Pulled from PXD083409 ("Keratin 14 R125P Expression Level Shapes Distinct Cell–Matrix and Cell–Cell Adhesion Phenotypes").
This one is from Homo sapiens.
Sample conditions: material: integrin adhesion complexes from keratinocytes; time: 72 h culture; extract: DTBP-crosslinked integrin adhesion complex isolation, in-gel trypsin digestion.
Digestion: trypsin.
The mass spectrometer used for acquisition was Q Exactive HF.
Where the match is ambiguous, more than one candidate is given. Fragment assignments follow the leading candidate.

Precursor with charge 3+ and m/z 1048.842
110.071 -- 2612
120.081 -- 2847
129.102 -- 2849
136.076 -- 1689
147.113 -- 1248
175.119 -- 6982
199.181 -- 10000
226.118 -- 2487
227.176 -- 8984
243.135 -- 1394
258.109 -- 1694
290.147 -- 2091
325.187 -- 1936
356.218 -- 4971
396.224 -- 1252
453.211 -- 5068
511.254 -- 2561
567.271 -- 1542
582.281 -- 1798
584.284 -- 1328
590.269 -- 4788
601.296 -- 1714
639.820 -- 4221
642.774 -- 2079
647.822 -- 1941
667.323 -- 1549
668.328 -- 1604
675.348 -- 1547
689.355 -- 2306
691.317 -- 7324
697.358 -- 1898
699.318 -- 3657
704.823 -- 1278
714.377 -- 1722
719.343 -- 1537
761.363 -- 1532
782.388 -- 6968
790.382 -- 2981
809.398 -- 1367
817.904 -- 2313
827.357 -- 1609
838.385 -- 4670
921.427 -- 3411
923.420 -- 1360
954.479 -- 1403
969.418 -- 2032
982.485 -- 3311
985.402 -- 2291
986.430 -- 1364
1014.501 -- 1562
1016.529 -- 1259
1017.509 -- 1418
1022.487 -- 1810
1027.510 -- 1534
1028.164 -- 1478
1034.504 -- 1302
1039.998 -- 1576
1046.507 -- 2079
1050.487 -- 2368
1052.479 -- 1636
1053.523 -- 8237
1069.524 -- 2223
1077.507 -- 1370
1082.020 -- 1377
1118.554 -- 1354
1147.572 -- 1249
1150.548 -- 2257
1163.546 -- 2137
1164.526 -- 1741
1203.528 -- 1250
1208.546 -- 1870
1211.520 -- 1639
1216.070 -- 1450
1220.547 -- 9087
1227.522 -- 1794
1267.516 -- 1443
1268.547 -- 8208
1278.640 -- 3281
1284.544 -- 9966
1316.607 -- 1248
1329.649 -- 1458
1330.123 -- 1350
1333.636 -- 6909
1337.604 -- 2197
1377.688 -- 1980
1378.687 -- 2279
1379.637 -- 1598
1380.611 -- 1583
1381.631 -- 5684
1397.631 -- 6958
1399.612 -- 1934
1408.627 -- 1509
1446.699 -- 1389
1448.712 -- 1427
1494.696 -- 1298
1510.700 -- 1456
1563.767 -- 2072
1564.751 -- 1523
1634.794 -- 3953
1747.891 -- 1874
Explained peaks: 175.12 y1, 290.15 y2, 453.21 y3, 590.27 y4, 691.32 y5, 838.39 y6, 1227.52 y9, 1284.54 y10, 642.77 y10 2+, 1397.63 y11, 699.32 y11 2+, 1510.70 y12, 1046.51 y18 2+, 1082.02 y19 2+, 1150.55 y20 2+, 1216.07 y21 2+, 227.18 b2, 356.22 b3, 601.30 b5, 982.49 b8, 1053.52 b9, 1278.64 b11, 639.82 b11 2+, 689.36 b12 2+, 1563.77 b14, 782.39 b14 2+, 1634.79 b15, 817.90 b15 2+, 1747.89 b16, 1016.53 b19 2+, 921.43 y7-CH4SO, 1220.55 y10-CH4SO, 1267.52 y10-NH3, 1333.64 y11-CH4SO, 1380.61 y11-NH3, 667.32 y11-CH4SO 2+, 1014.50 y18-CH4SO 2+, 1118.55 y20-CH4SO 2+, 697.36 b6-NH3, 809.40 b15-NH3 2+, 199.18 a2, 1027.51 p-CH4SO 3+, 226.12 int(PQ), 243.14 int(LE), 258.11 int(ADA), 325.19 int(PQV), 396.22 int(APQV), 511.25 int(PQVAD), 110.07 immonium H, 120.08 immonium F, 136.08 immonium Y
Suggested sequence: LLEMNLMHAPQVADAILGNQM[+15.9949]FTHYDR
Estimated confidence: firm
Also possible: n/a
Modifications: oxidation on M21; Matched intensity: 66%; Cleavages seen: 21 of 26; Protein match: Clathrin heavy chain 1 (CLTC, Q00610); Position in protein: 584-610; Protein's organism: Homo sapiens; Observed mass: 3143.504 Da